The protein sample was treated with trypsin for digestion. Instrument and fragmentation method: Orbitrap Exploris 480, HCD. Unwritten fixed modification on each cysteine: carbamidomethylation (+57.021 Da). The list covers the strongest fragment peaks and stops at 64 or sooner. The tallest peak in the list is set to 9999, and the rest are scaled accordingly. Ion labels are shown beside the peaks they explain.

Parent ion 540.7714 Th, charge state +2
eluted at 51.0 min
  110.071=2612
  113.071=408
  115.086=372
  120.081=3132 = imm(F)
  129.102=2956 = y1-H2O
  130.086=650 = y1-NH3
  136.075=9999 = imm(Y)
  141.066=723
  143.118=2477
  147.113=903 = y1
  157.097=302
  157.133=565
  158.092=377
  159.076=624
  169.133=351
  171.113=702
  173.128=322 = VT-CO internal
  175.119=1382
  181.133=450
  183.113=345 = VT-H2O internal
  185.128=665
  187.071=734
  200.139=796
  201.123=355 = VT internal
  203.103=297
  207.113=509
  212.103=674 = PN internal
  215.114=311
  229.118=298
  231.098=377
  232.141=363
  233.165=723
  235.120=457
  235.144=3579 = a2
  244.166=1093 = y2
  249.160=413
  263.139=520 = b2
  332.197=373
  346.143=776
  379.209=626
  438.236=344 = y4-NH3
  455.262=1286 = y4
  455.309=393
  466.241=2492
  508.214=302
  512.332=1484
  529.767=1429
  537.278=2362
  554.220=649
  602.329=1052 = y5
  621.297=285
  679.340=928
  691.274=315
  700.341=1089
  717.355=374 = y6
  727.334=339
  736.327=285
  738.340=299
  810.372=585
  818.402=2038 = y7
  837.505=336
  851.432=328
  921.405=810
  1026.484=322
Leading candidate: YVTDFPNPK - 99%
Molecular formula: C51H73N11O15; Monoisotopic mass: 1079.5288 Da; Error: -0.5 ppm; Share of listed intensity explained: 46%; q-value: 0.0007; Residues the ladder does not order: Y1-V2, P6-N7